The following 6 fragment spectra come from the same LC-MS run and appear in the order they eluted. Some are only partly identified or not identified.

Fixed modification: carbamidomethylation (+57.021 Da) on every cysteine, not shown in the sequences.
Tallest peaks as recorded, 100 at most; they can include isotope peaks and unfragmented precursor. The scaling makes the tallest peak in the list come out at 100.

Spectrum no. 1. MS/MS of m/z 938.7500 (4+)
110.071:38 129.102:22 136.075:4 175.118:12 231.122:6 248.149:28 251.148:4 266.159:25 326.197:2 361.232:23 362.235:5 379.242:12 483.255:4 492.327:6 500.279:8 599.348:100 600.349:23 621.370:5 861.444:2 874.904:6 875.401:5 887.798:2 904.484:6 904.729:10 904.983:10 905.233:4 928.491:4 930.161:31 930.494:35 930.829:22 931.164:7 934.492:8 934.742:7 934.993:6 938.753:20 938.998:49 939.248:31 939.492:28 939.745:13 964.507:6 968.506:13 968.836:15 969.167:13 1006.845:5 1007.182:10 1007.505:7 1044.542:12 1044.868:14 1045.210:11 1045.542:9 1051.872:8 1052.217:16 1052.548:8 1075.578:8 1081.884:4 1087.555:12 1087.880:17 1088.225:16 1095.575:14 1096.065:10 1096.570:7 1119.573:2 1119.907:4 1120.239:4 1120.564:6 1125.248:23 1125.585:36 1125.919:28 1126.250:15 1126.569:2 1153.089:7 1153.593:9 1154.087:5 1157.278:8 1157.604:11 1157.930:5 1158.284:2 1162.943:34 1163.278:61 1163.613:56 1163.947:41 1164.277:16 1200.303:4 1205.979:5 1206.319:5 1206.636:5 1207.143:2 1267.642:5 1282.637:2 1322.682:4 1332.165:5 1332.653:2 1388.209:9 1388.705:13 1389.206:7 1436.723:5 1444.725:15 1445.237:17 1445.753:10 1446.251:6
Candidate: HKIIELDDKGQVVRINFNNATRDTIFDVPVER (fairly high)
Mods: none
Theoretical neutral mass: 3750.9806 Da
Cleavages seen: 14 of 31
Order taken from the database: K9-A20, T21-D23, T24-I25, F26-D27, P29-E31
Peak annotations: 110.07 Imm-H; 175.12 y(1); 248.15 b(2)-H2O; 266.16 b(2); 361.23 b(3)-H2O; 362.24 b(3)-H2O+i; 379.24 b(3); 483.26 y(12)³⁺; 492.33 b(4); 500.28 y(4); 599.35 y(5); 600.35 y(5)+i; 621.37 b(5); 861.44 y(7); 904.48 y(31)⁴⁺; 904.73 y(31)⁴⁺+i; 904.98 y(31)⁴⁺+2i; 905.23 y(31)⁴⁺+3i; 930.16 y(24)³⁺; 930.49 y(24)³⁺+i; 930.83 y(24)³⁺+2i; 931.16 y(24)³⁺+3i; 934.49 precursor-NH3⁴⁺; 934.74 precursor-NH3⁴⁺+i; 934.99 precursor-NH3⁴⁺+2i; 938.75 precursor⁴⁺; 939.00 precursor⁴⁺+i; 939.25 precursor⁴⁺+2i; 939.49 precursor⁴⁺+3i; 964.51 b(8); 968.51 y(25)³⁺; 968.84 y(25)³⁺+i; 969.17 y(25)³⁺+2i; 1006.85 y(26)³⁺; 1007.18 y(26)³⁺+i; 1044.54 y(27)³⁺; 1044.87 y(27)³⁺+i; 1045.21 y(27)³⁺+2i; 1045.54 y(27)³⁺+3i; 1051.87 b(27)³⁺; 1075.58 y(9); 1087.56 y(28)³⁺; 1087.88 y(28)³⁺+i; 1125.25 y(29)³⁺; 1125.59 y(29)³⁺+i; 1125.92 y(29)³⁺+2i; 1126.25 y(29)³⁺+3i; 1162.94 y(30)³⁺; 1163.28 y(30)³⁺+i; 1163.61 y(30)³⁺+2i; 1163.95 y(30)³⁺+3i

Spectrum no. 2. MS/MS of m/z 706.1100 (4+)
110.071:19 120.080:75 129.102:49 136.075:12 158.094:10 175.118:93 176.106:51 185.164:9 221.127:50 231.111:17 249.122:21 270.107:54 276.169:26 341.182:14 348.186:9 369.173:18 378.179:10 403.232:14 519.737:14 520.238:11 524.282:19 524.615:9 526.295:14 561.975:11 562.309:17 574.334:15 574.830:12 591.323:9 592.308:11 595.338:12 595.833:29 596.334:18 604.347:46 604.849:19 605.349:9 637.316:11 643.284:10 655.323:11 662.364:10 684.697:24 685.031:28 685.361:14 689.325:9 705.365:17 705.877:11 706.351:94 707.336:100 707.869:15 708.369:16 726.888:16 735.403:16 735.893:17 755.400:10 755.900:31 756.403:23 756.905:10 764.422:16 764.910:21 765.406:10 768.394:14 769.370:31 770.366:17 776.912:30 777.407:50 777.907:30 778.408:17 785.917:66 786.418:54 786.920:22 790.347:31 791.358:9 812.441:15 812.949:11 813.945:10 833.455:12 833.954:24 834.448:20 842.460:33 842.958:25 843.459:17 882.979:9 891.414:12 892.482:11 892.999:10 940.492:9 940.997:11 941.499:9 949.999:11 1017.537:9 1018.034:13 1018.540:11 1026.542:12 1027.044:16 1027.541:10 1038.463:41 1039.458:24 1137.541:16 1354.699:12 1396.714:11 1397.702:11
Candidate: FTFKMNPGDVITFDNWRLLHGRR at M+1 (fairly high)
Mods: none
Theoretical neutral mass: 2819.4442 Da
Cleavages seen: 9 of 22
Order taken from the database: F1-T2, F3-K4, P7-D9, T12-D14, N15-R22
Peak annotations: 110.07 Imm-H; 120.08 Imm-F; 158.09 y(1)-NH3; 175.12 y(1); 221.13 a(2); 231.11 b(2)-H2O; 249.12 b(2); 270.11 PGD internal; 276.17 FK internal; 369.17 PGDV internal; 378.18 b(3)-H2O; 403.23 y(9)³⁺; 519.74 b(9)²⁺; 520.24 b(9)²⁺+i; 524.28 b(4); 561.98 y(13)³⁺; 562.31 y(13)³⁺+i; 595.83 y(9)-NH3²⁺; 596.33 y(9)-NH3²⁺+i; 604.35 y(9)²⁺; 604.85 y(9)²⁺+i; 605.35 y(9)²⁺+2i; 637.32 b(5)-H2O; 655.32 b(5); 684.70 y(17)³⁺; 685.03 y(17)³⁺+i; 685.36 y(17)³⁺+2i; 769.37 b(6); 776.91 y(12)-H2O²⁺; 777.41 y(12)-NH3²⁺; 777.91 y(12)-NH3²⁺+i; 778.41 y(12)-NH3²⁺+2i; 785.92 y(12)²⁺; 786.42 y(12)²⁺+i; 786.92 y(12)²⁺+2i; 833.46 y(13)-H2O²⁺; 833.95 y(13)-H2O²⁺+i; 834.45 y(13)-H2O²⁺+2i; 842.46 y(13)²⁺; 842.96 y(13)²⁺+i; 843.46 y(13)²⁺+2i; 882.98 y(14)-H2O²⁺; 940.49 y(15)-H2O²⁺; 941.00 y(15)-NH3²⁺; 941.50 y(15)-NH3²⁺+i; 1017.54 y(17)-H2O²⁺; 1018.03 y(17)-NH3²⁺; 1018.54 y(17)-NH3²⁺+i; 1026.54 y(17)²⁺; 1027.04 y(17)²⁺+i; 1027.54 y(17)²⁺+2i; 1038.46 b(9); 1039.46 b(9)+i; 1137.54 b(10)

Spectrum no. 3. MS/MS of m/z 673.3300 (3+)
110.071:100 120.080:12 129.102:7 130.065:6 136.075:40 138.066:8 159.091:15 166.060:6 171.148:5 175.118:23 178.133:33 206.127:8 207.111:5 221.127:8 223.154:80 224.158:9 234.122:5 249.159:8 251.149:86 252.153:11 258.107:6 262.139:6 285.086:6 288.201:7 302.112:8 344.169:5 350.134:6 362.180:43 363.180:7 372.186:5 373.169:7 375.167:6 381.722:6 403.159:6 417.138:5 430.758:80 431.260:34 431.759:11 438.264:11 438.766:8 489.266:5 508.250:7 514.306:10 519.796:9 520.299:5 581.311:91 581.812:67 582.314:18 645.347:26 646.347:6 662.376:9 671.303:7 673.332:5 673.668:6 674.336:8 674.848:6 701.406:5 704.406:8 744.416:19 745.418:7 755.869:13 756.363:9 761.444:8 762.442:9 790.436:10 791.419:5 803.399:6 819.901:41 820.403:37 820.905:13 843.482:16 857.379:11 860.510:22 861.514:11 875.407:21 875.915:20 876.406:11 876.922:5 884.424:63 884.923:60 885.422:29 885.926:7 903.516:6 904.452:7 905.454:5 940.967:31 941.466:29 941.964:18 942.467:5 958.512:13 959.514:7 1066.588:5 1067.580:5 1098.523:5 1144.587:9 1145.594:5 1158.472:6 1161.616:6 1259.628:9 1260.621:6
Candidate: HLEGAYADWDVVMSRLR (high)
Mods: none
Theoretical neutral mass: 2016.9840 Da
Cleavages seen: 10 of 16
Order taken from the database: G4-A5, Y6-D8, W9-D10, M13-R15
Peak annotations: 110.07 Imm-H; 136.08 Imm-Y; 159.09 Imm-W; 175.12 y(1); 223.15 a(2); 224.16 a(2)+i; 251.15 b(2); 252.15 b(2)+i; 258.11 EGA internal; 288.20 y(2); 302.11 DW internal; 350.13 YAD internal; 362.18 b(3)-H2O; 363.18 b(3)-H2O+i; 417.14 DWD internal; 430.76 y(7)²⁺; 431.26 y(7)²⁺+i; 431.76 y(7)²⁺+2i; 508.25 b(5); 514.31 y(4)-NH3; 581.31 y(9)²⁺; 581.81 y(9)²⁺+i; 582.31 y(9)²⁺+2i; 645.35 y(5)-NH3; 646.35 y(5)-NH3+i; 662.38 y(5); 673.33 precursor³⁺; 673.67 precursor³⁺+i; 744.42 y(6)-NH3; 745.42 y(6)-NH3+i; 755.87 y(12)²⁺; 761.44 y(6); 819.90 y(14)²⁺; 820.40 y(14)²⁺+i; 820.91 y(14)²⁺+2i; 843.48 y(7)-NH3; 857.38 b(8); 860.51 y(7); 861.51 y(7)+i; 884.42 y(15)²⁺; 884.92 y(15)²⁺+i; 885.42 y(15)²⁺+2i; 885.93 y(15)²⁺+3i; 940.97 y(16)²⁺; 941.47 y(16)²⁺+i; 941.96 y(16)²⁺+2i; 942.47 y(16)²⁺+3i; 958.51 y(8)-NH3; 959.51 y(8)-NH3+i; 1144.59 y(9)-NH3; 1145.59 y(9)-NH3+i; 1158.47 b(10); 1161.62 y(9); 1259.63 y(10)-NH3; 1260.62 y(10)-NH3+i

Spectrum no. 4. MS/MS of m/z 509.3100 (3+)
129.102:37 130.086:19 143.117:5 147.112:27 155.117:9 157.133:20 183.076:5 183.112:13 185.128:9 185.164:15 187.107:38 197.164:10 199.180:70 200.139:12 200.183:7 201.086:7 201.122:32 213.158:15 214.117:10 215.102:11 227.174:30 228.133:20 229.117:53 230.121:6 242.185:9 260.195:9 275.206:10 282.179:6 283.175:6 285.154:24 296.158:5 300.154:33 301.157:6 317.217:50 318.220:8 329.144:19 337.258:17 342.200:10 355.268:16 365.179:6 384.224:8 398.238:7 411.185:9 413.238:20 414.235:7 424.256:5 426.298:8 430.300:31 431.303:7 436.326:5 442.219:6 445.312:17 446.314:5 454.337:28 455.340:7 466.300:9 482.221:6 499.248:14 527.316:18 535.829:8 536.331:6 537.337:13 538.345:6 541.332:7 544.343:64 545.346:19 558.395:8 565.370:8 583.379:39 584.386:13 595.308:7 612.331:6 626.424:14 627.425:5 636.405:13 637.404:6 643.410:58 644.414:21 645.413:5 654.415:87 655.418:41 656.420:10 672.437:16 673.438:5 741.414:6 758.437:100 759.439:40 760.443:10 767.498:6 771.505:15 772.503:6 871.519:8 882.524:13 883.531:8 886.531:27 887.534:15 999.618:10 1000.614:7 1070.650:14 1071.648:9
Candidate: KLLVEALDVNIGIK at M+1 (fairly high)
Mods: none
Theoretical neutral mass: 1523.9287 Da
Cleavages seen: 12 of 13
Order taken from the database: K1-L2
Peak annotations: 129.10 y(1)-H2O; 130.09 y(1)-NH3; 147.11 y(1); 157.13 AL-CO internal; 183.08 EA-H2O internal; 185.13 AL internal; 185.16 LV-CO internal; 187.11 DV-CO internal; 199.18 LL-CO internal; 200.14 NI-CO internal; 200.18 LL-CO internal+i; 201.09 EA internal; 201.12 VE-CO internal; 213.16 LV internal; 214.12 VN internal; 215.10 DV internal; 227.17 LL internal; 228.13 NI internal; 229.12 VE internal; 230.12 VE internal+i; 242.19 b(2); 260.20 y(2); 285.15 NIG internal; 300.15 VEA internal; 301.16 VEA internal+i; 317.22 y(3); 318.22 y(3)+i; 329.14 DVN internal; 337.26 b(3)-H2O; 342.20 LVE internal; 355.27 b(3); 384.22 VNIG internal; 398.24 NIGI internal; 413.24 LVEA internal; 430.30 y(4); 431.30 y(4)+i; 436.33 b(4)-H2O; 454.34 b(4); 455.34 b(4)+i; 527.32 y(5)-NH3; 544.34 y(5); 545.35 y(5)+i; 565.37 b(5)-H2O; 583.38 b(5); 584.39 b(5)+i; 626.42 a(6); 627.43 a(6)+i; 636.41 b(6)-H2O; 637.40 b(6)-H2O+i; 643.41 y(6); 644.41 y(6)+i; 645.41 y(6)+2i; 654.42 b(6); 655.42 b(6)+i; 656.42 b(6)+2i; 741.41 y(7)-NH3; 758.44 y(7); 759.44 y(7)+i; 760.44 y(7)+2i; 767.50 b(7); 871.52 y(8); 882.52 b(8); 883.53 b(8)+i

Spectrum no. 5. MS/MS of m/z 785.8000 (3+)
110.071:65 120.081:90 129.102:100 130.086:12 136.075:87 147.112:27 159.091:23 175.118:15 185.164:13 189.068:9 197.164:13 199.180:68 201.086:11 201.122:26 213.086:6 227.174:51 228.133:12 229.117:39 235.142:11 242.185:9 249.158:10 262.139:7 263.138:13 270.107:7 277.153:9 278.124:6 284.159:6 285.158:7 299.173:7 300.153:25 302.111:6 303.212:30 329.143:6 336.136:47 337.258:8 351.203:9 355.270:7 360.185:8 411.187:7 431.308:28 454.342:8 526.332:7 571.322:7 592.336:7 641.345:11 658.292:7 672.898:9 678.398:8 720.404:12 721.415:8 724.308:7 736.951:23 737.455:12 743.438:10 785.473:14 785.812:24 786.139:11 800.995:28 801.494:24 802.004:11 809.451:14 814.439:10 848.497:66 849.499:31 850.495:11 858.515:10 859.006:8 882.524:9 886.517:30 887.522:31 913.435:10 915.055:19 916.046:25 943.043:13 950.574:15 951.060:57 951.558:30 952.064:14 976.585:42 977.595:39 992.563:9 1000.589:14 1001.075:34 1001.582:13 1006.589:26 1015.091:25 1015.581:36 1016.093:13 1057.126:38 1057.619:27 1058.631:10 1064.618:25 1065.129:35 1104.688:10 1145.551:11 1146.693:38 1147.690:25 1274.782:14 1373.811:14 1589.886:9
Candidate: KLLVEALDVNIGIKGLIFDRK at M+1 (fairly high)
Mods: none
Theoretical neutral mass: 2353.4097 Da
Cleavages seen: 12 of 20
Order taken from the database: K1-L2, A6-D8, N10-I11, G12-I13, G15-L16, I17-D19
Peak annotations: 120.08 Imm-F; 129.10 y(1)-H2O; 130.09 y(1)-NH3; 147.11 y(1); 242.19 b(2); 300.15 VEA internal; 303.21 y(2); 329.14 DVN internal; 337.26 b(3)-H2O; 355.27 b(3); 454.34 b(4); 678.40 y(5); 736.95 y(13)²⁺; 737.46 y(13)²⁺+i; 785.47 precursor³⁺; 785.81 precursor³⁺+i; 848.50 y(7); 849.50 y(7)+i; 850.50 y(7)+2i; 882.52 b(8); 886.52 y(16)²⁺; 951.06 y(17)²⁺; 951.56 y(17)²⁺+i; 952.06 y(17)²⁺+2i; 976.59 y(8); 977.60 y(8)+i; 1000.59 y(18)²⁺; 1057.13 y(19)²⁺; 1057.62 y(19)²⁺+i; 1146.69 y(10); 1147.69 y(10)+i; 1373.81 y(12)

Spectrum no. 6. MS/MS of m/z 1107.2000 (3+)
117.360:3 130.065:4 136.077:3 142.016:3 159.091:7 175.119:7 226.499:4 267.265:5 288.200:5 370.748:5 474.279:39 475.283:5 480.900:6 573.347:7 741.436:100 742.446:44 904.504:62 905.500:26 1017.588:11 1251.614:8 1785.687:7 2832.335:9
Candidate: AEALDGAHLMQ(+0.98)ILWYDEEESLYPAVWLR (medium) or AEALDGAHLMQILWYDEEESLYPAVWLR at M+1 (very low)
Peak annotations under the best match: 136.08 Imm-Y; 159.09 Imm-W; 175.12 y(1); 288.20 y(2); 474.28 y(3); 475.28 y(3)+i; 573.35 y(4); 741.44 y(6); 904.50 y(7); 905.50 y(7)+i; 1017.59 y(8); 1251.61 b(12)

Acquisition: Derived from Homo sapiens. Enzyme used for proteolysis: trypsin. Fragmentation method: HCD.